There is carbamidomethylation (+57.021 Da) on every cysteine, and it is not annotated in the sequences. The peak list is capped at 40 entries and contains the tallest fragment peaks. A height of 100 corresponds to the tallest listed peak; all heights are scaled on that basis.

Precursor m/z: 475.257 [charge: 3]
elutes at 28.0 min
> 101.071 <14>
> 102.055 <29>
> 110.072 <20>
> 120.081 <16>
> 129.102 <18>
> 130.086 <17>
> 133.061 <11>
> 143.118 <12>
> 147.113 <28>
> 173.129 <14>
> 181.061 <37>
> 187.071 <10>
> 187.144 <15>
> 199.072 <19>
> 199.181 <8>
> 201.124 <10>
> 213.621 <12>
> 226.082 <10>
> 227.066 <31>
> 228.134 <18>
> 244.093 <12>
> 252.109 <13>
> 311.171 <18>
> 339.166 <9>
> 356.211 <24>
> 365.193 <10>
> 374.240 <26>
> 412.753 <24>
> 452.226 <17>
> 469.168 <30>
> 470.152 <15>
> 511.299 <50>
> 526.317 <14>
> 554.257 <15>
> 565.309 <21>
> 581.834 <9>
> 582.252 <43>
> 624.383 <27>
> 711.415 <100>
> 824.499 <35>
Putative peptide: QDEGGLLSLHNIK - 99%
Elemental formula: C61H102N18O21
Bond coverage: 8 of 12
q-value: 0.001
Stretches of unproven order: Q1-D2, G4-L6, N11-I12
Peaks accounted for: [(147.113, "y1"), (374.240, "y3"), (511.299, "y4"), (624.383, "y5"), (711.415, "y6"), (356.211, "y6++"), (824.499, "y7"), (412.753, "y7++"), (526.317, "y10++"), (244.093, "b2"), (129.102, "y1-H2O"), (130.086, "y1-NH3"), (581.834, "y11-H2O++"), (226.082, "b2-H2O"), (227.066, "b2-NH3"), (469.168, "b5-H2O"), (470.152, "b5-NH3"), (582.252, "b6-H2O"), (101.071, "a1"), (173.129, "LS-CO internal"), (187.071, "EG internal"), (201.124, "LS internal"), (228.134, "NI internal"), (252.109, "HN internal"), (365.193, "LHN internal"), (452.226, "SLHN internal"), (102.055, "immonium E"), (110.072, "immonium H")]

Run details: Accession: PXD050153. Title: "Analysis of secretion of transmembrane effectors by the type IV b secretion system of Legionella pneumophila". This sample is of Legionella pneumophila origin. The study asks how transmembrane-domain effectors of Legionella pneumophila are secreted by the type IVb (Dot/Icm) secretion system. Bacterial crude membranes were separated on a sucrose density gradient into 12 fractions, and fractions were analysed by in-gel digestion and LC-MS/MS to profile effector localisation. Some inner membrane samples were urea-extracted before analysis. Proteins were cut into peptides with trypsin. Instrument: Q Exactive; fragmentation: HCD.